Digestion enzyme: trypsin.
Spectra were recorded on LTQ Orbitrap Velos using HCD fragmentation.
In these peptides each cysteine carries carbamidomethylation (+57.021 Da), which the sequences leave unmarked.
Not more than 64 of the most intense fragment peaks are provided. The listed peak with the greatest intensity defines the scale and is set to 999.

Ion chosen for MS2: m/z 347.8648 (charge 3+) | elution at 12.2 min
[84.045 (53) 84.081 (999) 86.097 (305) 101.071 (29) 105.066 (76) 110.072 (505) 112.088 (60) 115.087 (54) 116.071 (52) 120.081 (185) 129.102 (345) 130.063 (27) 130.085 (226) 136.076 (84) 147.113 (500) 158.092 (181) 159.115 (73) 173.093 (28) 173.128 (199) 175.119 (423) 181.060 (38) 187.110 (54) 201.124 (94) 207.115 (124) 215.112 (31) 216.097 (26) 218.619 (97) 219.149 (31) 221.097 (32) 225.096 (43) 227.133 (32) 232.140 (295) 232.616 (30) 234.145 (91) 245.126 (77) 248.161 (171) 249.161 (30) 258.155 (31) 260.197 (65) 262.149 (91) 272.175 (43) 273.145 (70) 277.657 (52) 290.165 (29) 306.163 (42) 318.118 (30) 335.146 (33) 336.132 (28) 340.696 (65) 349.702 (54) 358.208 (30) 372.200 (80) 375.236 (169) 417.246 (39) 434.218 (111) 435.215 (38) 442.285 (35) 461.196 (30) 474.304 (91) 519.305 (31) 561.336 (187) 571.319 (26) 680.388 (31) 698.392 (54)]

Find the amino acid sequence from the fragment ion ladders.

For precursor m/z 347.8648 and charge 3+: neutral mass 1040.573 Da.

y-ion series, C-terminus onward, starting at 19.018 (water plus a proton):
y1 175.119: +156.101 = R
y2 262.149: +87.030 = S
y3 375.236: +113.087 = L/I
y4 474.304: +99.068 = V
y5 561.336: +87.032 = S
y6 698.392: +137.056 = H
Beyond the last y ion, up to the whole peptide (MH+): 343.19 = an unread stretch

Partial sequence: <gap 343.19>HSVLSR. Read L as L or I.

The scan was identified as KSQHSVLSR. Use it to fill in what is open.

KSQ weighs 343.186, for the gap of 343.19.
Whole peptide: calculated 1040.573 Da, measured 1040.573.

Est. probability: 0.99
Annotation: 84.045 Imm-Q-NH3, 84.081 Imm-K-NH3, 86.097 Imm-L/I, 101.071 Imm-Q, 110.072 Imm-H, 112.088 Imm-R-NH3, 158.092 y1-NH3, 175.119 y1, 232.616 b4-NH3++, 245.126 y2-NH3, 262.149 y2, 340.696 y6-H2O++, 349.702 y6++, 358.208 y3-NH3, 375.236 y3, 474.304 y4, 561.336 y5, 680.388 y6-H2O, 698.392 y6